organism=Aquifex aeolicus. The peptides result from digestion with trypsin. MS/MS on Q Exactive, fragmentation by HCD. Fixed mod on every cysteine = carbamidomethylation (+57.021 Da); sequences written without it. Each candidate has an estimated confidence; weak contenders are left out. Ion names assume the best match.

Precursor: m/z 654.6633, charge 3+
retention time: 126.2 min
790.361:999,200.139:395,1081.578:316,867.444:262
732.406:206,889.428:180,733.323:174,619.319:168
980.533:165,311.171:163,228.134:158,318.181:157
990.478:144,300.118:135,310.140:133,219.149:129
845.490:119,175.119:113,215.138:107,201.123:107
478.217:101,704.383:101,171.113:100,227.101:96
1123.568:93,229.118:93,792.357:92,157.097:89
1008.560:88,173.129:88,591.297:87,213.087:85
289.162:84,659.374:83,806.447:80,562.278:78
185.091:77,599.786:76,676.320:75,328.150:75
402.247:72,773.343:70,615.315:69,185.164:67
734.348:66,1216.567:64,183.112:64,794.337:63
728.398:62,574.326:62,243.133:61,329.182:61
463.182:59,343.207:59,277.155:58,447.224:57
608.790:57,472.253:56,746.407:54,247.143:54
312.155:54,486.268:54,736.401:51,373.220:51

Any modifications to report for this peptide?
No reportable modification.

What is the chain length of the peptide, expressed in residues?
It has 18 residues.

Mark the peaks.
b2 at 171.113; y1 at 175.119; y2 at 289.162; internal PET-H2O at 310.140; b3 at 318.181; internal PET at 328.150; y3 at 402.247; internal AFVE at 447.224; y4 at 562.278; y11-H2O^2 at 599.786; y11^2 at 608.790; b6 at 659.374; y5 at 676.320; b7-H2O at 728.398; b7 at 746.407; y7-NH3 at 773.343; y7 at 790.361; y8 at 889.428; y9 at 990.478; y11 at 1216.567

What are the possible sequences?
VAFVELSPETVGGNCLNR
ID confidence: 0.99

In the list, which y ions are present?
y1, y2, y3, y4, y5, y7, y8, y9 and y11.

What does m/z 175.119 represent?
m/z 175.119 is identified as y1, representing the last residue (R), charge 1+.